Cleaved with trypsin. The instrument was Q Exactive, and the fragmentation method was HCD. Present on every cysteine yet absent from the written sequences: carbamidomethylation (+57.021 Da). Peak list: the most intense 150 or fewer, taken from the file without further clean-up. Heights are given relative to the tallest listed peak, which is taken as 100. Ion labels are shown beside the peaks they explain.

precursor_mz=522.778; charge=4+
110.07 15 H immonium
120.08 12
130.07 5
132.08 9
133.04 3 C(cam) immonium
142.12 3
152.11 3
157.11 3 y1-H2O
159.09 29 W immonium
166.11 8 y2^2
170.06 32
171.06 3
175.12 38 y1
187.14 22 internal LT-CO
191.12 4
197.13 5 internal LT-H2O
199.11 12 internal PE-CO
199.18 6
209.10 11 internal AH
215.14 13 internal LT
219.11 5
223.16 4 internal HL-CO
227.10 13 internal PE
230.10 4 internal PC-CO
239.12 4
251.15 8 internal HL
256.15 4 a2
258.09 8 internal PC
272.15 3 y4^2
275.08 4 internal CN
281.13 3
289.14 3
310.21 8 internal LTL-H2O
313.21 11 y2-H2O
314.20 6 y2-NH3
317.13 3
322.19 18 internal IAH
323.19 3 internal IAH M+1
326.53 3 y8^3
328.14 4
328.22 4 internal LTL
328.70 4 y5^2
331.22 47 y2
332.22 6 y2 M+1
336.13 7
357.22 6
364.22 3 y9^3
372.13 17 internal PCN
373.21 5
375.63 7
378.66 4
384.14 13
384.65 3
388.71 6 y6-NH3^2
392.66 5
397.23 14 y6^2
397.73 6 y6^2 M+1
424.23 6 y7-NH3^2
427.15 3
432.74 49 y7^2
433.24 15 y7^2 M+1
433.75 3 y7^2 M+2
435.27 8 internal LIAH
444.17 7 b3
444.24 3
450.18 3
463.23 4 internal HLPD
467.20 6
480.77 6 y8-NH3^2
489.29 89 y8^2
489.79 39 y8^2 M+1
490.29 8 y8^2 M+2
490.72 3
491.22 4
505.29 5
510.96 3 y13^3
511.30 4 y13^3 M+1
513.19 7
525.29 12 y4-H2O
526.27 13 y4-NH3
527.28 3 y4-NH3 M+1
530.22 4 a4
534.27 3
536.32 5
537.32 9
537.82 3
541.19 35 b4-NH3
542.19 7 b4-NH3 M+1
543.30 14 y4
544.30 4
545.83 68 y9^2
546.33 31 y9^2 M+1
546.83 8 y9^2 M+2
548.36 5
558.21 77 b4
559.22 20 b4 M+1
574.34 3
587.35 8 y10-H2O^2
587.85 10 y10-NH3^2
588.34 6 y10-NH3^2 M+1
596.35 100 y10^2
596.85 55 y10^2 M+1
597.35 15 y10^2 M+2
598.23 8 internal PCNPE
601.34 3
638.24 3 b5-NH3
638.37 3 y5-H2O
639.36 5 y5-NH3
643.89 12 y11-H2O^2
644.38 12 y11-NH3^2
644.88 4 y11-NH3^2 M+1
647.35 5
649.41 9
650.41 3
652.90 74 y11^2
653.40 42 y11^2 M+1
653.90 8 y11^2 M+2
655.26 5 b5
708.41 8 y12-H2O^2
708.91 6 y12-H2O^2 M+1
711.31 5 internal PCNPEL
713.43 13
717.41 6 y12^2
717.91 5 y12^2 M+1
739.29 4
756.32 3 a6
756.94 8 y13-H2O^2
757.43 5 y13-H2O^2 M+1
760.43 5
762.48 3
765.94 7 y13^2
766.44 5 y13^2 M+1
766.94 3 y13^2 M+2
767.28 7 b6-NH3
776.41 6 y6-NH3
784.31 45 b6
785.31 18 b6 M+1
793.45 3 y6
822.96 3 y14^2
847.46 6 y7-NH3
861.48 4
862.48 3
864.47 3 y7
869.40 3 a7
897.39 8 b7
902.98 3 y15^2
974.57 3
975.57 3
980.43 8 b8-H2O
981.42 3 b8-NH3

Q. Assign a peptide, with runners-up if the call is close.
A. WPCNPELTLIAHLPDRR - probable

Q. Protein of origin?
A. Phosphoenolpyruvate carboxykinase, cytosolic [GTP] (PCK1, P35558), residues 210 to 226.